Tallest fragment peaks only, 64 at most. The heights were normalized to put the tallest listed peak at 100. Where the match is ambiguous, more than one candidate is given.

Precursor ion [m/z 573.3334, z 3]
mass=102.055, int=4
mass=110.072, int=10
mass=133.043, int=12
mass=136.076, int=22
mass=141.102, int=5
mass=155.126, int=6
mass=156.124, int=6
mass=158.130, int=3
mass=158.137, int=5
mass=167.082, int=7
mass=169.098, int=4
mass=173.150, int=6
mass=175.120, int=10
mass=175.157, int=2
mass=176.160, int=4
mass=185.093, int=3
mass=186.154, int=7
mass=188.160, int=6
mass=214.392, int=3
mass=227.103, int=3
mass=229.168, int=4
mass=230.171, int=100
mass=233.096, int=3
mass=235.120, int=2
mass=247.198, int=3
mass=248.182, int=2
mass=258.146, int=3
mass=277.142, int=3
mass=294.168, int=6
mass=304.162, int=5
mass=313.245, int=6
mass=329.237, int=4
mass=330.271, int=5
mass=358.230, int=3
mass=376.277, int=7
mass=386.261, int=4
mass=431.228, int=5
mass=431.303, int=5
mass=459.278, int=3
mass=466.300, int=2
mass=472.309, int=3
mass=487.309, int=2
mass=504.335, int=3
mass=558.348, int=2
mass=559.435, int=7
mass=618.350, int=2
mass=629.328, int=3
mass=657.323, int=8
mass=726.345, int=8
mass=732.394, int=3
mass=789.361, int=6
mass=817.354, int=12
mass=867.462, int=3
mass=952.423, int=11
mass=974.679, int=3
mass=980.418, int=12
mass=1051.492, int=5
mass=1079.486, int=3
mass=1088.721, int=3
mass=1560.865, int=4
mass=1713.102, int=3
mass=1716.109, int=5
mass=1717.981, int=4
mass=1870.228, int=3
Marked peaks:
230.171 → intact tag
175.120 → y1+
304.162 → y2+
102.055 → imm(E)
1717.981 → prec+
459.278 → b2+
358.230 → b1+
558.348 → b3+
Top candidate: [+229.1629]-QTVLQK[+229.1629]EEER (90%)
PTMs: a TMT 6/10/11-plex tag on the N-terminus and a TMT 6/10/11-plex tag on K6 | Theoretical neutral mass: 1716.9776 Da | Error: +0.5 ppm | Intensity explained: 31% | Bonds covered: 5 of 9 | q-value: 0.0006 | Protein: GON-4-like protein (GON4L, Q3T8J9) | Organism: Homo sapiens | Precursor neutral mass: 1716.978 Da | Order not shown by the fragments: L4-E8

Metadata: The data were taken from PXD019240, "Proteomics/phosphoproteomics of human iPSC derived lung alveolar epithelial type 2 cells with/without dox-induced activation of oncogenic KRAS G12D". Biological source: Homo sapiens. Experimental condition: strain: iPSC line with NKX2-1 GFP and SFTPC tdTomato reporters; material: iPSC-derived alveolar epithelial type 2 cells; genotype: doxycycline-inducible KRAS G12D in AAVS1; extract: whole proteome; tmt mix: doxycycline vs vehicle. The proteins underwent trypsin digestion. Spectra from Q Exactive HF-X. Where isotope peaks gave a fragment's charge, it was converted to its singly charged m/z.